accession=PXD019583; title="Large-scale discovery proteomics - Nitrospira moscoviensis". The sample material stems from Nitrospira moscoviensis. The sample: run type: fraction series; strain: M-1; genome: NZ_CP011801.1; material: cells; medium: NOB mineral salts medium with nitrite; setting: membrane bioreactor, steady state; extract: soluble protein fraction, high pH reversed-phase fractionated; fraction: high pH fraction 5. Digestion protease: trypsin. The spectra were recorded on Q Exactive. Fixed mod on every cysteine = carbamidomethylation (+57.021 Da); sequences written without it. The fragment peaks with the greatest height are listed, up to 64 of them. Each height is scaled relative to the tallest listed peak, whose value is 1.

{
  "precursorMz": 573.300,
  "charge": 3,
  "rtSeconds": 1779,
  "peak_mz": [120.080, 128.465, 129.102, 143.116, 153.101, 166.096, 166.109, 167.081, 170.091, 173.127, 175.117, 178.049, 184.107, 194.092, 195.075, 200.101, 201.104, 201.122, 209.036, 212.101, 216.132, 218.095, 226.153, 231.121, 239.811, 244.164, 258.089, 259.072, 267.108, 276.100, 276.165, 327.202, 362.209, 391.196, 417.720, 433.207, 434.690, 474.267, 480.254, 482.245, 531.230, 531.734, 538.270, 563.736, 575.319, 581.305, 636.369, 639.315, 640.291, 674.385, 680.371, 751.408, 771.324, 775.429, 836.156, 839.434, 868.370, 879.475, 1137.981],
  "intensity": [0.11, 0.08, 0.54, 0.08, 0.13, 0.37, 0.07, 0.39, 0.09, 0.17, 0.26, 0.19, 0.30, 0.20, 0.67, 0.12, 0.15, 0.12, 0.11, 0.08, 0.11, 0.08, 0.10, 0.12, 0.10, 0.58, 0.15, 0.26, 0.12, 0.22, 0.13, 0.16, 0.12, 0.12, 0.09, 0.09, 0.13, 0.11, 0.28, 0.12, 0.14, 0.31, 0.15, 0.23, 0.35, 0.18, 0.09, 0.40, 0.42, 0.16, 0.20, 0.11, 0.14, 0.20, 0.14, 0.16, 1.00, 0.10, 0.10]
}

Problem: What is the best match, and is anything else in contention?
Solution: SKHEVVAQTVTFM[Oxidation]PK - near certain

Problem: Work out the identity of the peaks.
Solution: 244.164: y2, 129.102: y1-H2O, 639.315: y5, 575.319: y5-CH4SO, 680.371: b6, 775.429: y7-CH4SO, 581.305: b5, 327.202: y3-CH4SO, 839.434: y7, 674.385: y6-CH4SO, 538.270: y4, 482.245: b4, 391.196: y3, 474.267: y4-CH4SO, 751.408: b7, 216.132: b2, 120.080: immonium F, 226.153: y2-H2O, 879.475: b8

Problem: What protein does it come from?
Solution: Single-stranded DNA-binding protein (ssb, A0A0K2G806), residues 94 to 108.

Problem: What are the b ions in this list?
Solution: b2, b4, b5, b6, b7 and b8.